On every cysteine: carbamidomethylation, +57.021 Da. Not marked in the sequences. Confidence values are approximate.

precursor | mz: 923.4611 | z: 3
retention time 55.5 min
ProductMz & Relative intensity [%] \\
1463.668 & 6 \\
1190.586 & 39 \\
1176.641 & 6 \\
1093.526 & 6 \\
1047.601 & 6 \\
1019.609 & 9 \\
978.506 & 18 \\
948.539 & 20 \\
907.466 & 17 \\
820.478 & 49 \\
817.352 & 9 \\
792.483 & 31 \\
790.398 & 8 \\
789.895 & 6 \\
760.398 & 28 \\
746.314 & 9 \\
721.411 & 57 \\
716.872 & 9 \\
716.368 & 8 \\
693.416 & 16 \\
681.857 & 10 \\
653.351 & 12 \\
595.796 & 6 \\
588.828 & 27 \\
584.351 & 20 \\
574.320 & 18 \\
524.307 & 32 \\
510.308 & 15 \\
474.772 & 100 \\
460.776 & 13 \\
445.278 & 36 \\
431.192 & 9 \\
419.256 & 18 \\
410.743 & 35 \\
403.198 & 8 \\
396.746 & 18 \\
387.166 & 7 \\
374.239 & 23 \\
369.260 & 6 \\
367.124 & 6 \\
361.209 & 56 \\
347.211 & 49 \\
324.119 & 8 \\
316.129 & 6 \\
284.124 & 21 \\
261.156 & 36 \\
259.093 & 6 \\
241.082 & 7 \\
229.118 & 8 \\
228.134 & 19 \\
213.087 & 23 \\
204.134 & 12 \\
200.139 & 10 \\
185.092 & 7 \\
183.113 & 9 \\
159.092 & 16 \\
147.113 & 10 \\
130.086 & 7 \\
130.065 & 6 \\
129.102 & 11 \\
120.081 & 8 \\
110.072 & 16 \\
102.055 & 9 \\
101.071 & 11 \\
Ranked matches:
  VLRSQHVQVEEGSEPDAFWEALGGK [high, 99%]
Mods: none
Formula: C122H186N34O40
Monoisotopic mass: 2767.3566 Da
Mass error: +1.8 ppm
Matched intensity: 86%
Bond coverage: 20 of 24
Neutral mass: 2767.361 Da
Residues the ladder does not order: V1-R3, S4-Q5, S13-E14
Marked peaks: 101.07 imm. Q, 102.06 imm. E, 110.07 imm. H, 120.08 imm. F, 129.10 y1-H2O, 130.09 y1-NH3, 147.11 y1, 159.09 imm. W, 185.09 int. PD-CO, 200.14 int. VQ-CO, 204.13 y2, 213.09 int. PD, 228.13 int. VQ, 229.12 int. VE, 241.08 int. EE-H2O, 259.09 int. EE, 261.16 y3, 284.12 int. PDA, 316.13 int. WE, 361.21 b6^2, 369.26 b3, 374.24 y4, 387.17 int. WEA, 410.74 b7^2, 431.19 int. PDAF, 445.28 y5, 474.77 b8^2, 524.31 b9^2, 574.32 y6, 584.35 b5, 588.83 b10^2, 595.80 y11^2, 653.35 b11^2, 681.86 b12^2, 693.42 a6, 716.37 b13-H2O^2, 716.87 b13-H2O^2 iso1, 721.41 b6, 746.31 int. PDAFWE, 760.40 y7, 789.90 b14^2, 790.40 b14^2 iso1, 792.48 a7, 820.48 b7, 907.47 y8, 948.54 b8, 978.51 y9, 1019.61 a9, 1047.60 b9, 1093.53 y10, 1176.64 b10, 1190.59 y11, 1463.67 y14

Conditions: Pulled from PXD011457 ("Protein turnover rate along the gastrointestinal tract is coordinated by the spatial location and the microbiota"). Source organism: Mus musculus. The peptides result from digestion with trypsin. Method used for fragmentation: HCD.